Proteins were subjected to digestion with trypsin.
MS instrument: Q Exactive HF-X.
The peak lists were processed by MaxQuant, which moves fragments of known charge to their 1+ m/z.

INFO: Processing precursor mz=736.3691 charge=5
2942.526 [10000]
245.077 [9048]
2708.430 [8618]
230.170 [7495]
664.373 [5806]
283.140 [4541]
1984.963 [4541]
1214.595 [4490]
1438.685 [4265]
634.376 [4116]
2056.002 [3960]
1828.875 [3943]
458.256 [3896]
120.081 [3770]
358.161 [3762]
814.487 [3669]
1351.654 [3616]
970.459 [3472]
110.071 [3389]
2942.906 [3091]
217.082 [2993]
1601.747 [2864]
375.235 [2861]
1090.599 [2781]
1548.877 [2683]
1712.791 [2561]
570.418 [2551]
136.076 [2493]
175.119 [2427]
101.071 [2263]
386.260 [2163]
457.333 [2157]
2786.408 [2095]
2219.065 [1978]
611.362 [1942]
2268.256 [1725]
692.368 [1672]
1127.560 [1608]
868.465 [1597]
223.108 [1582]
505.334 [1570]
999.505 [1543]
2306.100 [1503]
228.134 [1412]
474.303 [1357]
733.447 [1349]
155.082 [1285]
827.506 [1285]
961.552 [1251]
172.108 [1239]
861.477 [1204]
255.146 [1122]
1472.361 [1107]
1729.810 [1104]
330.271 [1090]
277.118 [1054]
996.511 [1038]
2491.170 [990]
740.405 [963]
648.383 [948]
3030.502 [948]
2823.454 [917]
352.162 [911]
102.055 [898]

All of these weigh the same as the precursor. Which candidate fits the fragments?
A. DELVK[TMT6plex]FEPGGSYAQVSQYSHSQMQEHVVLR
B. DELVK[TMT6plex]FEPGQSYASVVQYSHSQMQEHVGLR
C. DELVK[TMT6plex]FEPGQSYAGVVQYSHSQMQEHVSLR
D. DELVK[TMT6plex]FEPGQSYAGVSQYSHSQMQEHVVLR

Answer: C
Totals of matched b and y ions: 9 for A, 11 for B, 24 for C and 12 for D.

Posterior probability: 0.99
Ion assignments: 101.071: Imm-Q; 102.055: Imm-E; 110.071: Imm-H; 120.081: Imm-F; 136.076: Imm-Y; 155.082: PG internal; 175.119: y1; 217.082: a2; 228.134: VQ internal; 230.170: tag ion; 245.077: b2; 277.118: FE internal; 283.140: PGQ internal; 358.161: b3; 375.235: y3; 457.333: VK[TMT6plex] internal; 474.303: y4; 505.334: K[TMT6plex]F internal; 570.418: LVK[TMT6plex] internal; 611.362: y5; 634.376: K[TMT6plex]FE internal; 733.447: VK[TMT6plex]FE internal; 740.405: y6; 814.487: b5; 868.465: y7; 961.552: b6; 999.505: y8; 1090.599: b7; 1127.560: y9; 1214.595: y10; 1351.654: y11; 1438.685: y12; 1601.747: y13; 1712.791: y14-NH3; 1729.810: y14; 1828.875: y15; 1984.963: y17; 2056.002: y18; 2219.065: y19; 2306.100: y20; 2491.170: y22